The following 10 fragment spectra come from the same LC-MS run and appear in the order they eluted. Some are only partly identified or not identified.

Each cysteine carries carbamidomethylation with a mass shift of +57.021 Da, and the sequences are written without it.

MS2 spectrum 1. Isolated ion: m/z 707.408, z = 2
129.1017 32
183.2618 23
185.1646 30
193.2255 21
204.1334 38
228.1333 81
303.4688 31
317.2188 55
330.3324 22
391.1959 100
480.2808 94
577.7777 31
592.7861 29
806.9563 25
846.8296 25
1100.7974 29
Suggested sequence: NLINNAKTVEGIK (prob. 0.55); or none of these (prob. 0.45)
Measured neutral mass: 1412.801 Da
Peak annotations:
  480.2808 y9++
  228.1333 b2
  317.2188 y3
  129.1017 y1-H2O

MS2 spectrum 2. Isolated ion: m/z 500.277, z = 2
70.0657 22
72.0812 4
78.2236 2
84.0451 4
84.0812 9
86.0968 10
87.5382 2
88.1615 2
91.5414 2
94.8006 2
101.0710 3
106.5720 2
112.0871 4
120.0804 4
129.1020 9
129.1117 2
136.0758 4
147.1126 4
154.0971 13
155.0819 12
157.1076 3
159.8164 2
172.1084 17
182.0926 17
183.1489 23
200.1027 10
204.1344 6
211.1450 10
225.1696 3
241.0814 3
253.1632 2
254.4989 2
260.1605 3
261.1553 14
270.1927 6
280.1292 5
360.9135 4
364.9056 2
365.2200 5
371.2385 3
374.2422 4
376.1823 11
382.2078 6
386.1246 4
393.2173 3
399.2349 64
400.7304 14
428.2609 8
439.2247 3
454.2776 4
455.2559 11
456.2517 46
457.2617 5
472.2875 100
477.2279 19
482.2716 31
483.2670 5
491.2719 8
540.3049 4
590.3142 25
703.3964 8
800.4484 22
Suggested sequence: unknown
Measured neutral mass: 998.539 Da

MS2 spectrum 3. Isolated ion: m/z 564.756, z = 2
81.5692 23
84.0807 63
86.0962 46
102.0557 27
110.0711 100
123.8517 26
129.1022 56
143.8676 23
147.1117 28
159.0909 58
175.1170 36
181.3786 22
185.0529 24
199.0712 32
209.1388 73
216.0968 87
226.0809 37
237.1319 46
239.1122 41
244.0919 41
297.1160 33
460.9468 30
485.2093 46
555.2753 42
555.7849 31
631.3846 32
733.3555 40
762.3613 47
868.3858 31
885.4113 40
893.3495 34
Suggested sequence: unassigned
Measured neutral mass: 1127.497 Da

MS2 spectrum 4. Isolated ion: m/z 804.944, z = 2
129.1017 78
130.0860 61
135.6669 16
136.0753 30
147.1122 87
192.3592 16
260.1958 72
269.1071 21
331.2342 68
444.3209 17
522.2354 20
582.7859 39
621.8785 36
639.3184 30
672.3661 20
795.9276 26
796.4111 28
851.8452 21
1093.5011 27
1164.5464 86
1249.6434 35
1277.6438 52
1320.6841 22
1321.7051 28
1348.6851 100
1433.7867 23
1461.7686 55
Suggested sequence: no confident match
Measured neutral mass: 1607.873 Da

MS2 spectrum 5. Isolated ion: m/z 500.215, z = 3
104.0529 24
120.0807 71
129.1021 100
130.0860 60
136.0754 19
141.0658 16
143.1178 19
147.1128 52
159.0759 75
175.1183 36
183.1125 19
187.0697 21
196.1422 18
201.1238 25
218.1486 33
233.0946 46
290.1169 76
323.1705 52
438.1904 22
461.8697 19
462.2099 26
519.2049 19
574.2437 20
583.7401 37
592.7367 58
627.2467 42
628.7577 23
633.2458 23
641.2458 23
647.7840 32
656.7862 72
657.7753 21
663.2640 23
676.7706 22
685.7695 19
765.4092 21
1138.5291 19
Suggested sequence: no peptide assigned
Measured neutral mass: 1497.623 Da

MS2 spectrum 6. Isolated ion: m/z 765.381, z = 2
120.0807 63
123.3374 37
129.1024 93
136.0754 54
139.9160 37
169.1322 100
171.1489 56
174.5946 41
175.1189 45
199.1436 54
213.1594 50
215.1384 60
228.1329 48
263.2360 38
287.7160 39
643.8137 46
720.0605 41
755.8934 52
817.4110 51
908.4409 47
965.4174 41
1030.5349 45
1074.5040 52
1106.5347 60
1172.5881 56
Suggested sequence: unidentified
Measured neutral mass: 1528.747 Da

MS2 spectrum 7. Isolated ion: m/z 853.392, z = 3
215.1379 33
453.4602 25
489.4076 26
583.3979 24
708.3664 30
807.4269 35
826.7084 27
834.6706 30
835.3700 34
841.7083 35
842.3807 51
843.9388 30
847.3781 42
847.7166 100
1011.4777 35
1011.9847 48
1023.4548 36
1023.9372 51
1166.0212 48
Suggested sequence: unassigned
Measured neutral mass: 2557.154 Da

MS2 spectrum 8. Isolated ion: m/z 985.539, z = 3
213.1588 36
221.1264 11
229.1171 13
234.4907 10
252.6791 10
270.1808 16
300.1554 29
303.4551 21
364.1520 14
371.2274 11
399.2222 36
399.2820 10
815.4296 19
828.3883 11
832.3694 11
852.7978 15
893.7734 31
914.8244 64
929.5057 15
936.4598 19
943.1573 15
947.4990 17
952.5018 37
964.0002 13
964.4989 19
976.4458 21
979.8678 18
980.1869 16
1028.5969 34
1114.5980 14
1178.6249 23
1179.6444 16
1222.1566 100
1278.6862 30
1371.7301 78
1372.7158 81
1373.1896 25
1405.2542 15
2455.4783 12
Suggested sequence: unknown
Measured neutral mass: 2953.595 Da

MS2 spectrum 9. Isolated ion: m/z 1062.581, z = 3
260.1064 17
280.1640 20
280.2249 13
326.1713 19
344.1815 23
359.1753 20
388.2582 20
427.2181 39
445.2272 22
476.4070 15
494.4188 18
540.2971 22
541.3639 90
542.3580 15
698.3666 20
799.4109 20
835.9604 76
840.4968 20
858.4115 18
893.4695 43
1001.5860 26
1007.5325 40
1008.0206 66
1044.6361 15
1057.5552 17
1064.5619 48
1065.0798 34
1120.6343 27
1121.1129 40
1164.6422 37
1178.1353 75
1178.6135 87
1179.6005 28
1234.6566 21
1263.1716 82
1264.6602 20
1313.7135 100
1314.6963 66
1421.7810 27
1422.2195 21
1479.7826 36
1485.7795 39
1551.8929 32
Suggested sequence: unidentified
Measured neutral mass: 3184.721 Da

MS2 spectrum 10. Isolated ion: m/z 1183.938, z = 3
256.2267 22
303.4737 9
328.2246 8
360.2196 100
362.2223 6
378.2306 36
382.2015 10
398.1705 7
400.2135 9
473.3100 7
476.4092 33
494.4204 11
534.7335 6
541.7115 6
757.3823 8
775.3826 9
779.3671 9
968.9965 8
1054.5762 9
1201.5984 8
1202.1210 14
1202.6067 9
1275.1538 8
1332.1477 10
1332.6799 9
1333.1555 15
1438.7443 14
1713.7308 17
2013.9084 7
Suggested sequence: no confident match
Measured neutral mass: 3548.792 Da

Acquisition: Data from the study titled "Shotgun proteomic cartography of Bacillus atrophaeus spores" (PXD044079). Species of origin: Bacillus atrophaeus ATCC 9372. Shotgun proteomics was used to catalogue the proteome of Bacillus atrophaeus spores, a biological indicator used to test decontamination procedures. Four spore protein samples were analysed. Recorded for this sample: strain: ATCC 9372; material: spores; extract: SDS-PAGE single band, trypsin digest. The sample was digested using trypsin. Analysis was carried out on Q Exactive HF.